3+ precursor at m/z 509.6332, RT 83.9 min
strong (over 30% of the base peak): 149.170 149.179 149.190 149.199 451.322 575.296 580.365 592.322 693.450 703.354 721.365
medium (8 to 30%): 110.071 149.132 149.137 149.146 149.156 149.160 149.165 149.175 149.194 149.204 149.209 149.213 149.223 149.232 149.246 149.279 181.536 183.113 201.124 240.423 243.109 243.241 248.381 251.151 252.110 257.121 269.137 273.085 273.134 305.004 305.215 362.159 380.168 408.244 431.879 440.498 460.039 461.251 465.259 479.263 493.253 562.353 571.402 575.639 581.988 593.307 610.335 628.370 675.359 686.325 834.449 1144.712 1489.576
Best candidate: EVIHNQLLEK[TMTpro]
Posterior probability: 99%
Modifications: a TMTpro tag on K10 | Molecular formula: C62[13C]7H116N16[15N]2O20 | Mass error: -0.7 ppm | Measured neutral mass: 1525.878 Da | Residues whose order the peaks leave open: E1-H4
Fragment annotation: y1 (451.322) | y2 (580.365) | y3 (693.450) | b4 (479.263) | b5 (593.307) | b6 (721.365) | b7 (834.449) | y2-H2O (562.353) | b4-H2O (461.251) | b5-H2O (575.296) | b6-H2O (703.354) | a2 (201.124) | HNQ internal (380.168) | IHNQ internal (493.253) | imm H (110.071) | cleaved tag (305.215)

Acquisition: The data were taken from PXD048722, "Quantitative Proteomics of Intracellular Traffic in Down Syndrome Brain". Organism of origin: Mus musculus. Conditions of this sample: strain: Ts65Dn x B6C3F1 offspring; material: cerebral cortex synaptic fraction; extract: Triton-insoluble synaptic fraction. Digestion enzyme: trypsin. The instrument was Orbitrap Fusion.